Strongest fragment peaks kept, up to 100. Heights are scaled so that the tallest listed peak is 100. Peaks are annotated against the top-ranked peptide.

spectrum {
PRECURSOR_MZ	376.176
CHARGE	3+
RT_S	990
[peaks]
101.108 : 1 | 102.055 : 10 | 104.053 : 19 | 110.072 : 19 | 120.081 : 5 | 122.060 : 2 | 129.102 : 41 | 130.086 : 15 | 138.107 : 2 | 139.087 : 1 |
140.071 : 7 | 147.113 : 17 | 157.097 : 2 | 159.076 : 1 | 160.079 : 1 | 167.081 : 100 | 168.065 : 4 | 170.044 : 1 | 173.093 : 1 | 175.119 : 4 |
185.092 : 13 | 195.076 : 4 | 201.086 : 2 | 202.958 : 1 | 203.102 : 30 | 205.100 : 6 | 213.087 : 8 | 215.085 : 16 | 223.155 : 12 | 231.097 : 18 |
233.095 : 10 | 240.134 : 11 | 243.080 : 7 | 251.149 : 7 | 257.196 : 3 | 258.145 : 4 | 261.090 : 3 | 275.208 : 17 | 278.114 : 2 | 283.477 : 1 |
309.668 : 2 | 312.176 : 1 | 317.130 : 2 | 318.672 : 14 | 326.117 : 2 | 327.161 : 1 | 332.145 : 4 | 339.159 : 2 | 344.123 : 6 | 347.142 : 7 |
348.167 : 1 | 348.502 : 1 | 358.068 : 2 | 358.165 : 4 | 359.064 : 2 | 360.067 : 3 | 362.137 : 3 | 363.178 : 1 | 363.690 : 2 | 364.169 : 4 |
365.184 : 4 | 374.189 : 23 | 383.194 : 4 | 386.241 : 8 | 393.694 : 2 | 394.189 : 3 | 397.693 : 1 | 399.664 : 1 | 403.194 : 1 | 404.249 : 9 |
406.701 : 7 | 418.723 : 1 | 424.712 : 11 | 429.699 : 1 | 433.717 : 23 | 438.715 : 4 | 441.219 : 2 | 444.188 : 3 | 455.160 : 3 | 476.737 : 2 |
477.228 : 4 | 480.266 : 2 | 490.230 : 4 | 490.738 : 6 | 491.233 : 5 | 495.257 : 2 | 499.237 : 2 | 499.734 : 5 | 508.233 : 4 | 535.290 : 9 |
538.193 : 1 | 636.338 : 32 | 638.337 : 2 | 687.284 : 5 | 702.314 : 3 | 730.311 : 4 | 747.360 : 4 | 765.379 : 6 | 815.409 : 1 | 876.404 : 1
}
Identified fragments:
- y1, 147.11
- y2, 275.21
- y2^2, 138.11
- y3, 404.25
- y4, 535.29
- y5, 636.34
- y5^2, 318.67
- y6, 765.38
- y6^2, 383.19
- y7^2, 433.72
- y8^2, 499.24
- b2, 261.09
- b3, 362.14
- y1-H2O, 129.10
- y1-NH3, 130.09
- y2-H2O, 257.20
- y3-H2O, 386.24
- y5-H2O^2, 309.67
- y6-H2O^2, 374.19
- y7-H2O^2, 424.71
- y8-H2O^2, 490.23
- b2-H2O, 243.08
- b3-H2O, 344.12
- a1, 102.06
- a2, 233.10
- int TET, 332.15
- imm(K), 101.11
- imm(M), 104.05
Candidate sequences: {"EMTETMEKK": 0.99}
PTMs: none | Molecular formula: C45H79N11O18S2 | Calculated monoisotopic mass: 1125.5046 Da | Intensity explained: 43% | Bonds covered: 8 of 8 | From protein: Unconventional myosin-Va (MYO5A, Q9Y4I1) | Protein positions: 1051-1059 | Observed mass: 1125.506 Da | Order not fixed by the main ion series: none

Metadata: Material from Homo sapiens was analysed. The sample: strain: HUVEC; material: endothelial cell lysate immunoprecipitate; genotype: p130Cas 15F mutant overexpression; treatment: VEGF; time: 10 min; extract: p130Cas IP; method: nanoLC-MS/MS Q Exactive, label-free DDA. The sample was digested using trypsin. Fragmentation technique: HCD.